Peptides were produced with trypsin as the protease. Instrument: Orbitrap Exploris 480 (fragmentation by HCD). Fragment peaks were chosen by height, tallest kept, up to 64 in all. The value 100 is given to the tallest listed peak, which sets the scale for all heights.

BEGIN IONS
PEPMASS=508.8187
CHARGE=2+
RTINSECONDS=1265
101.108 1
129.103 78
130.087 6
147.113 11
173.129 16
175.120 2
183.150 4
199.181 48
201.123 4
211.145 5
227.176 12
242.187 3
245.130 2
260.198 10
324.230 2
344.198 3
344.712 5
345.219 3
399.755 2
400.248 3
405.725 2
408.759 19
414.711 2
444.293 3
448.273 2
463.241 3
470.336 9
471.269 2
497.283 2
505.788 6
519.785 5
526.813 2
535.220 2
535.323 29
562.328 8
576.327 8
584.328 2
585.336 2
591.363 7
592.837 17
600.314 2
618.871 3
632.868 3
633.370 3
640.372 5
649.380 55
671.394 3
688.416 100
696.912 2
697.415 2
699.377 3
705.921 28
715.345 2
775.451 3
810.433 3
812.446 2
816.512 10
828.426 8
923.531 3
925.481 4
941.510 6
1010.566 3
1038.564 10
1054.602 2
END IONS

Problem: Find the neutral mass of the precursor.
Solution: Result 1015.623 Da; calc: (m/z − 1.00728) × 2.

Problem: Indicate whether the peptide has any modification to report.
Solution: No, none to report.

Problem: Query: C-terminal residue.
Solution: Arginine, i.e. R.

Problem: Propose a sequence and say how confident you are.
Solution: SIKPFVIGR (0.99)

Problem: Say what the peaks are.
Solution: 101.108 [Imm-K], 173.129 [a2], 175.120 [y1], 201.123 [b2], 344.198 [internal PFV], 344.712 [y6(2+)], 400.248 [y7-17(2+)], 408.759 [y7(2+)], 444.293 [y4], 591.363 [y5], 671.394 [y6-17], 688.416 [y6], 816.512 [y7]

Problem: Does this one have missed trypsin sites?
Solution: No site was missed.